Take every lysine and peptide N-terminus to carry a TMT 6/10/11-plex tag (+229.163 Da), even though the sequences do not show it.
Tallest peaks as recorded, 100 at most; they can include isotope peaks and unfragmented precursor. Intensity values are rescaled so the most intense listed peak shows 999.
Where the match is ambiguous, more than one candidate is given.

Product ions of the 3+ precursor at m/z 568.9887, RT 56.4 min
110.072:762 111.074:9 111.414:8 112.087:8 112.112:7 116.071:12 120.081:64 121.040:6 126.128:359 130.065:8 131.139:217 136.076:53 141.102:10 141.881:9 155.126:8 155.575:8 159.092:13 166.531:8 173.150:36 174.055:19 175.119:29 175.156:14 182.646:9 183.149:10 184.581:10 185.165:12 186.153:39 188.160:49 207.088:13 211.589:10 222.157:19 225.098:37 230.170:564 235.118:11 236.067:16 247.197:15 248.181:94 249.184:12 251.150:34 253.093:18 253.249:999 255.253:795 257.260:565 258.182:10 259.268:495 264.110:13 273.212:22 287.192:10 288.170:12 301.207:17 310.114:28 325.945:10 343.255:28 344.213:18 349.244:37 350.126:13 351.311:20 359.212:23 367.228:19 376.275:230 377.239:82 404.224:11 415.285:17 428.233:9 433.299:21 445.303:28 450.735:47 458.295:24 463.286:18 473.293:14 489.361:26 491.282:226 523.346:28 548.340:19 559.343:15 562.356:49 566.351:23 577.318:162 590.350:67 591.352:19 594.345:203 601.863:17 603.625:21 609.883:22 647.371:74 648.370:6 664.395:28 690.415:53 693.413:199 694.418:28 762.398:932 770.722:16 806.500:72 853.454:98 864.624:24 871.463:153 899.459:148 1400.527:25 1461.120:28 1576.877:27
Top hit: FNVGDHLVW(diox)K
ID confidence: 90%
Formula: C74[13C]8H123N17[15N]2O20 | Monoisotopic mass: 1703.9401 Da | Mass error: +2.5 ppm | Explained intensity: 53% | Bonds covered: 9 of 9 | Taxon: Pisum sativum | Residues whose order the peaks leave open: none
Ion assignments:
y1	376.275
y2	594.345
y3	693.413
y4	806.500
b1	377.239
b2	491.282
b3	590.350
b4	647.371
b5	762.398
b6	899.459
y2-17	577.318
a1	349.244
a2	463.286
a3	562.356
a6	871.463
internal DH-28	225.098
internal HL	251.150
internal DH	253.093
internal GDH	310.114
H immonium	110.072
F immonium	120.081
W immonium	159.092
intact tag	230.170
reporter	126.128
reporter	131.139
H immonium isotope	111.074
b3 isotope	591.352
b4 isotope	648.370
y3 isotope	694.418

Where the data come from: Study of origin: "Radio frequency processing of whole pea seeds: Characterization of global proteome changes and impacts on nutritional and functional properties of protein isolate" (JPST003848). organism=Lathyrus oleraceus subsp. oleraceus. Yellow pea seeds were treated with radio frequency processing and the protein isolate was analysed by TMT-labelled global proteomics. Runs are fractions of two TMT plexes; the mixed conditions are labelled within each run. Enzyme: trypsin. Instrument for these spectra: Q Exactive.